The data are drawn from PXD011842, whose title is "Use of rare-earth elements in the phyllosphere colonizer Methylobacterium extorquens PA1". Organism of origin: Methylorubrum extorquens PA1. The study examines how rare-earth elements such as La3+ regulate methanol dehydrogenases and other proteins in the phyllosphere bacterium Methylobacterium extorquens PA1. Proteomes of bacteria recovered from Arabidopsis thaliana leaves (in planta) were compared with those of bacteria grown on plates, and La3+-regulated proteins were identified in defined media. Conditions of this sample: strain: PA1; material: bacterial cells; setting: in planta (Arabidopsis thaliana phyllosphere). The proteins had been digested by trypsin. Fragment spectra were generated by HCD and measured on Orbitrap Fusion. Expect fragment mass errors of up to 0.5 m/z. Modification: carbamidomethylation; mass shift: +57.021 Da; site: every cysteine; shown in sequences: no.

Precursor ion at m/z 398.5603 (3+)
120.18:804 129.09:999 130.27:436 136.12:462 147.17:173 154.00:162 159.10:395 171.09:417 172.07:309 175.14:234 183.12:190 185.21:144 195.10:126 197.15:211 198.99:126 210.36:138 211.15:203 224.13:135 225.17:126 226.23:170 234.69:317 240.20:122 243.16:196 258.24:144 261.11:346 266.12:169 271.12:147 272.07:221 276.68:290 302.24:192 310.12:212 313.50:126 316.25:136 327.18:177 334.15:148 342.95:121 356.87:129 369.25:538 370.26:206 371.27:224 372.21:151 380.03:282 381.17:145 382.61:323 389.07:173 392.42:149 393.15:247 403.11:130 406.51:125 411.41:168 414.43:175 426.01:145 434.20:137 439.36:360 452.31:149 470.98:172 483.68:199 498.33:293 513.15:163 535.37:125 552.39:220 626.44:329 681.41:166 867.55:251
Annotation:
- y1-H2O, 129.09
- immonium Y, 136.12
- immonium W, 159.10
- y2, 261.11
- y4²⁺, 276.68
- y6, 867.55
- y3-H2O, 371.27
- y4, 552.39
- y2-H2O, 243.16
- b3, 327.18
- y1, 147.17
- y5, 681.41
- y6²⁺, 434.20
Best match: KVVWEYKNK - 99%
Formula: C57H88N14O14
Monoisotopic mass: 1192.6604 Da
Mass error: -1.1 ppm
Bond coverage: 5 of 8
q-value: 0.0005
Precursor neutral mass: 1192.659 Da
Order not shown by the fragments: K1-V3, Y6-K7